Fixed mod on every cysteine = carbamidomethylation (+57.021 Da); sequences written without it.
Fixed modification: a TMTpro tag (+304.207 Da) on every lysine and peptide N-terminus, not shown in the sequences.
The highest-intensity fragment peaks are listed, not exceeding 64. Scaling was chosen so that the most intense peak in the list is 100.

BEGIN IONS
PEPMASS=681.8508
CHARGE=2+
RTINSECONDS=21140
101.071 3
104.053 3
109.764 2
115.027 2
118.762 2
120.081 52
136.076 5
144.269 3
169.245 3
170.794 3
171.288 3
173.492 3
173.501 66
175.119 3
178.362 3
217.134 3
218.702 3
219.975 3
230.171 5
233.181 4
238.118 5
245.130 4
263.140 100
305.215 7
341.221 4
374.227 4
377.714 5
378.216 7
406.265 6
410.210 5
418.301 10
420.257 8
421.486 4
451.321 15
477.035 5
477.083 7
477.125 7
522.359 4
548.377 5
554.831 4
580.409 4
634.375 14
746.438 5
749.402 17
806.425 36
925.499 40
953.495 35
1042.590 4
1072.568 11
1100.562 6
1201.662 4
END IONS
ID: TLDDGFFPF (confidence 99%)
Mods: only the fixed ones
Formula: C60[13C]7H92N10[15N]2O18
Calculated mass: 1361.6828 Da
Precursor mass error: +3.1 ppm
Explained intensity: 59%
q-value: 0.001
Source protein: YLP motif-containing protein 1 (Ylpm1, Q9R0I7)
Residues: 1160-1168
Protein's organism: Mus musculus
Observed mass: 1361.687 Da
Residues whose order the peaks leave open: L2-D3, P8-F9
Identified fragments: 263.14 is y2, 120.08 is imm. F, 925.50 is a6, 806.43 is b5, 953.50 is b6, 749.40 is b4, 634.38 is b3, 1072.57 is a7, 305.22 is whole tag, 1100.56 is b7, 406.27 is b1, 410.21 is y3, 245.13 is y2-H2O

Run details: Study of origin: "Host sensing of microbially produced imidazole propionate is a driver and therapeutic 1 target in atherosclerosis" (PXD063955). Sample origin: Mus musculus. The study tests whether the microbial metabolite imidazole propionate (ImP) drives atherosclerosis through the imidazoline-1 receptor in myeloid cells. Mouse bone marrow-derived macrophages and embryonic fibroblasts were treated in vitro with or without ImP (10 µM), with or without the receptor antagonist AGN192403, for 3 h, then analysed by proteomics and phosphoproteomics. Enzymatic digestion was performed using trypsin. The peptide ions were fragmented by HCD; the mass spectrometer was Orbitrap Fusion.